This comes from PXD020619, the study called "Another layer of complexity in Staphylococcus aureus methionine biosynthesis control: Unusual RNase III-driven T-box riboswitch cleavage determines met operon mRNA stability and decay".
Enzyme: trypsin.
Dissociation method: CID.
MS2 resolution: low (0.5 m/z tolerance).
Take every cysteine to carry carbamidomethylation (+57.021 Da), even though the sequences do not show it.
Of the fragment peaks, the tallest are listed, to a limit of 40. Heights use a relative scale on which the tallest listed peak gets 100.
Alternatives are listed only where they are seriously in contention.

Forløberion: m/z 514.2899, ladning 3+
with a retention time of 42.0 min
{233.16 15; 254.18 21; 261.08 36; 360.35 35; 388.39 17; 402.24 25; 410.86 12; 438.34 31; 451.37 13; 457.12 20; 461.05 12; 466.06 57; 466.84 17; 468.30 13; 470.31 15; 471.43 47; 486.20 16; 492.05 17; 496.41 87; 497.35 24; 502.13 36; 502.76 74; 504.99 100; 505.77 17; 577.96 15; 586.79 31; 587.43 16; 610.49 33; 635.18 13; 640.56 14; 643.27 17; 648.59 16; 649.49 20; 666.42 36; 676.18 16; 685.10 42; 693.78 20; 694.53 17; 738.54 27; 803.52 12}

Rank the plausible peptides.
ER(+10.01)ELQHQIQLTK(+8.01)
Confidence in the match: 99%

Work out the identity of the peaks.
ion	m/z
b_6 2+	402.24
y_7 2+	438.34
y_11 3+	471.43
y_8 2+	502.76
b_9-H2O 2+	577.96
b_9 2+	586.79
y_5	610.49
b_10 2+	643.27
b_5	666.42
b_11-H2O 2+	685.10
y_6	738.54
b_6	803.52

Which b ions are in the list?
b5, b6, b9 and b10.

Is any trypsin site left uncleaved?
None were missed.

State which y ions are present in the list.
y5, y6, y7, y8 and y11.